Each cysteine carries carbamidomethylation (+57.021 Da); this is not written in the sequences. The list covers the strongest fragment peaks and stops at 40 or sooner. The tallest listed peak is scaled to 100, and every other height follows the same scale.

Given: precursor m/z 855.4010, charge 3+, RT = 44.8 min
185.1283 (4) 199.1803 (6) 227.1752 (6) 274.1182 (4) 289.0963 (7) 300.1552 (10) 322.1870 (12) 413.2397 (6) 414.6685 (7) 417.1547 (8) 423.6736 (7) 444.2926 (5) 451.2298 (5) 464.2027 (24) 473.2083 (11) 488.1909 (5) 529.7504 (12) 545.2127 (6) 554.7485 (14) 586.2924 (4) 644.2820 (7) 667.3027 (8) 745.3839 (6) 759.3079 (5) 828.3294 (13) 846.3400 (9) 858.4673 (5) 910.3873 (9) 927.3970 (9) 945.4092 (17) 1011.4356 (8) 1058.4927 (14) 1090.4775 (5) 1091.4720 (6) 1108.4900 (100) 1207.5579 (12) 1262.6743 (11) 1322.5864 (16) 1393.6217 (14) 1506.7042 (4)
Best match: CQQAGVDSVLIADVPTNESEEFR (firm, 99%)
Formula: C107H170N30O41S
Error: -1.9 ppm
Share of listed intensity explained: 78%
Cleavages seen: 18 of 22
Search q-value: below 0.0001
Residues the ladder does not order: C1-Q2, N17-E18, S19-E20, F22-R23
Annotation:
int. IA: 185.1283
int. LI-CO: 199.1803
int. LI: 227.1752
b(2): 289.0963
int. IAD: 300.1552
y(2): 322.1870
int. LIAD: 413.2397
b(3): 417.1547
y(3): 451.2298
b(4): 488.1909
b(5): 545.2127
y(9)++: 554.7485
b(6): 644.2820
y(5): 667.3027
b(7): 759.3079
b(8)-H2O: 828.3294
b(8): 846.3400
y(7): 910.3873
b(9)-H2O: 927.3970
b(9): 945.4092
y(8): 1011.4356
b(10): 1058.4927
y(9)-H2O: 1090.4775
y(9)-NH3: 1091.4720
y(9): 1108.4900
y(10): 1207.5579
y(11): 1322.5864
y(12): 1393.6217
y(13): 1506.7042

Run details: The sample analysed here came from Aliivibrio salmonicida LFI1238. The protease here was trypsin. The instrument in this experiment was Q Exactive; ions were fragmented by HCD.